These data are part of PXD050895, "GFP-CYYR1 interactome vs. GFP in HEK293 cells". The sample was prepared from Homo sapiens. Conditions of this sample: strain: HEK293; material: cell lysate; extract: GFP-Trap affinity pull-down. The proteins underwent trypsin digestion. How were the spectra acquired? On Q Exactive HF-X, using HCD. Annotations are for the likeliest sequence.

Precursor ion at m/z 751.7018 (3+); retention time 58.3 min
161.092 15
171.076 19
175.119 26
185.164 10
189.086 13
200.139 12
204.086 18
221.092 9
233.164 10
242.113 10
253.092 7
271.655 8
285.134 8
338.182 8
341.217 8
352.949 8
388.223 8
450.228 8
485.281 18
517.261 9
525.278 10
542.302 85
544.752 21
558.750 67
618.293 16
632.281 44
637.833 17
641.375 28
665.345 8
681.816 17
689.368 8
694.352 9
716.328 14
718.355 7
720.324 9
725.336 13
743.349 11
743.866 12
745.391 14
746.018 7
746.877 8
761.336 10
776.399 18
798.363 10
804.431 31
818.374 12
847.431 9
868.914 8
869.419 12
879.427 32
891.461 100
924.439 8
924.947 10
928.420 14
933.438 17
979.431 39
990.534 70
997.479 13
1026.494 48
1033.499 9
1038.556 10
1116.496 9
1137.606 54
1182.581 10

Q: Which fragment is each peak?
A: 161.092 (a2); 171.076 (b2-18); 175.119 (y1); 189.086 (b2); 200.139 (AK internal); 242.113 (b3-18); 271.655 (y5(2+)); 285.134 (FH internal); 388.223 (b4); 517.261 (b5); 525.278 (y5-17); 542.302 (y5); 558.750 (b10(2+)); 632.281 (b11(2+)); 637.833 (y11(2+)); 641.375 (y6); 681.816 (b12(2+)); 716.328 (b13-18(2+)); 725.336 (b13(2+)); 746.018 (parent-17(3+)); 746.877 (y13(2+)); 761.336 (b7); 798.363 (b14-17(2+)); 804.431 (y7); 868.914 (y15(2+)); 869.419 (y15(2+)+i); 891.461 (y8); 924.439 (y16-18(2+)); 924.947 (y16-18(2+)+i); 933.438 (y16(2+)); 979.431 (b9); 990.534 (y9); 997.479 (y17(2+)); 1116.496 (b10); 1137.606 (y10)

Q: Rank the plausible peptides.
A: {"TSAKEEDAFHFVSYVPVNGR": 0.99}

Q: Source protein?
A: Ubiquitin carboxyl-terminal hydrolase isozyme L5 (UCHL5, Q9Y5K5), residues 155 to 174.

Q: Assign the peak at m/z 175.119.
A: The peak at m/z 175.119 is the ion y1, which here means the last residue (R), charge 1+.